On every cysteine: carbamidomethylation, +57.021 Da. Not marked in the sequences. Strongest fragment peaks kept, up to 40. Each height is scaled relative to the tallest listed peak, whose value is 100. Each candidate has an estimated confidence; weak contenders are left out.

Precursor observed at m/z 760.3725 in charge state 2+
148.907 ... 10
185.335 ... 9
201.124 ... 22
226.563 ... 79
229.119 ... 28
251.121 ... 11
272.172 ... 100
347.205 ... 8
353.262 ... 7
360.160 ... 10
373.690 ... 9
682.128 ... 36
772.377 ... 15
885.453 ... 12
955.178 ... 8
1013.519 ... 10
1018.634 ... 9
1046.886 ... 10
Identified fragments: {"y2": 272.172, "b2": 229.119, "a2": 201.124, "y6": 772.377, "y7": 885.453, "b3": 360.160, "y8": 1013.519}
ID: DIMFQIWQADPR [very high]
Error: +1.0 ppm
Species: Fervidobacterium gondwanense
Measured neutral mass: 1518.730 Da

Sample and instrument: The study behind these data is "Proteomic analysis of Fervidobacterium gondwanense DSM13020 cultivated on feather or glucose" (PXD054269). Sample origin: Fervidobacterium gondwanense DSM 13020. Proteins extracted by bead-beating, short SDS-PAGE migration, single band excised, cysteine alkylation, trypsin digestion; peptides analysed on Orbitrap Exploris 480 in data-dependent mode; spectral counting quantification. Digest: trypsin. Measurements were performed with Orbitrap Exploris 480 as the instrument.